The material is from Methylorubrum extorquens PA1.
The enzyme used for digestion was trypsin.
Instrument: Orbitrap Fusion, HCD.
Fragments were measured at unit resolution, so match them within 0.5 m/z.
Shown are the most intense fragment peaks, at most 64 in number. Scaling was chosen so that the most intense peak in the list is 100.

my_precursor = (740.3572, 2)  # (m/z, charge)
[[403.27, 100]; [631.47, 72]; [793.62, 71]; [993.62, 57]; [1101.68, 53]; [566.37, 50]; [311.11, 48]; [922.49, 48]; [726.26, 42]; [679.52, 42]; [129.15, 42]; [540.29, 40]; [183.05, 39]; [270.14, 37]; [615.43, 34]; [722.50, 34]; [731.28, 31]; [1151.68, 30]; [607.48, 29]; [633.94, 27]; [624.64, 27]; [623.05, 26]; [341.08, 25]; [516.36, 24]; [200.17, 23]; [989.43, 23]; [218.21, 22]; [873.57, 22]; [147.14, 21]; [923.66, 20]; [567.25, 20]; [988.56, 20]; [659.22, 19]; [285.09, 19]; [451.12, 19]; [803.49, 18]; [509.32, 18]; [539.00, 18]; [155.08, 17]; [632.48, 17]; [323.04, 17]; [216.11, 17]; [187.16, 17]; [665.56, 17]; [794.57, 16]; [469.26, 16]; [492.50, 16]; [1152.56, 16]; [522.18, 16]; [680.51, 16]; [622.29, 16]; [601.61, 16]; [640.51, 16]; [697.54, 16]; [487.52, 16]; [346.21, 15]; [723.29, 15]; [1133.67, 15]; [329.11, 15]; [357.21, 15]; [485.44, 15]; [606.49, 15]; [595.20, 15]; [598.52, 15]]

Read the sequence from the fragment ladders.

The neutral mass calculated from the precursor m/z 740.3572 and charge 2+ is 1478.700 Da.

Start at 19.018 (water plus a proton) and follow the y series from the C-terminus:
y1 147.14: +128.12 = K/Q
y2 218.21: +71.07 = A
y3 346.21: +128.00 = K/Q
y4 403.27: +57.06 = G
y5 566.37: +163.10 = Y
y6 679.52: +113.15 = L/I
y7 793.62: +114.10 = N
y8 922.49: +128.87 = E
y9 993.62: +71.13 = A
y11 1151.68: +158.06 = a gap that fits A + S, or G + T (order open)
Subtract the last y ion from the whole peptide (MH+): 328.03 = an unread stretch

What the steps support is [gap 328.03][gap 158.06]AENLYG(K/Q)A(K/Q); they leave the rest open. L = Leu or Ile.

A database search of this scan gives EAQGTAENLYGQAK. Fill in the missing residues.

328.03 = EAQ (calculated 328.138)
158.06 = GT (calculated 158.069)
Total: 1478.700 Da calculated, 1478.700 Da from the precursor.

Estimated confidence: very high, 99%
Peaks accounted for: 129.15: y1-H2O; 147.14: y1; 200.17: y2-H2O; 218.21: y2; 329.11: b3; 346.21: y3; 403.27: y4; 469.26: b5-H2O; 540.29: b6-H2O; 566.37: y5; 567.25: y5 13C; 640.51: y12^2; 679.52: y6; 680.51: y6 13C; 731.28: prec-H2O^2; 793.62: y7; 794.57: y7 13C; 922.49: y8; 923.66: y8 13C; 993.62: y9; 1133.67: y11-H2O; 1151.68: y11; 1152.56: y11 13C